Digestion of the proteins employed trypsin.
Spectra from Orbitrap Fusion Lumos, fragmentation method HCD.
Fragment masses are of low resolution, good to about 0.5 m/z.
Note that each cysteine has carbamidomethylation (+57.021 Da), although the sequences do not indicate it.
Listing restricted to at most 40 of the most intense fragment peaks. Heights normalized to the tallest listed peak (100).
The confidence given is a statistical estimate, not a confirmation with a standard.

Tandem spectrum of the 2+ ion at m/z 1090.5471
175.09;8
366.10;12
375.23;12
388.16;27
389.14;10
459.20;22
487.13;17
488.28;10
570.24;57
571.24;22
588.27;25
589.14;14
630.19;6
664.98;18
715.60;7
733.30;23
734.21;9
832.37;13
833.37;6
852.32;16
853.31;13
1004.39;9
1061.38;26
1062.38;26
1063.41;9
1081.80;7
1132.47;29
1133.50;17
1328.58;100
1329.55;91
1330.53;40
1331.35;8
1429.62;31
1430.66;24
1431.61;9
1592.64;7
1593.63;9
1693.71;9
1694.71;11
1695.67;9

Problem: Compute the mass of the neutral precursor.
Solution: Computed: 2179.080 Da. Method: (m/z − 1.00728) × 2.

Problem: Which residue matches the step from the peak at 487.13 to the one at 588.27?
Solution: Taking the difference yields 101.14, in agreement with threonine (T), residue mass 101.05.

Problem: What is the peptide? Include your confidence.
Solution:
1. [Gln->pyro-Glu]-QYLVTYTPVAGGDTQEVTVR [high]

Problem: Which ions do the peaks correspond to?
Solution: 175.09: y1; 375.23: y3; 388.16: b3; 459.20: a4; 487.13: b4; 570.24: b5-H2O; 588.27: b5; 664.98: y13++; 715.60: y14++; 733.30: b6-H2O; 832.37: y7; 833.37: y7 M+1; 852.32: b7; 1004.39: y9; 1061.38: y10; 1132.47: y11; 1133.50: y11 M+1; 1328.58: y13; 1329.55: y13 M+1; 1429.62: y14; 1430.66: y14 M+1; 1592.64: y15; 1693.71: y16; 1694.71: y16 M+1

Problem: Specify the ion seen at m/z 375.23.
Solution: The peak at m/z 375.23 comes from y3, that is, the last 3 residues (TVR), charge 1+.

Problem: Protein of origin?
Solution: Collagen alpha-1(XII) chain (COL12A1, A0A4X1UX90), residues 844 to 863; number of other genes with the same peptide: 3.

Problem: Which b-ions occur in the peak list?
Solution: b3, b4, b5 and b7.

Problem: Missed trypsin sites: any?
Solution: None.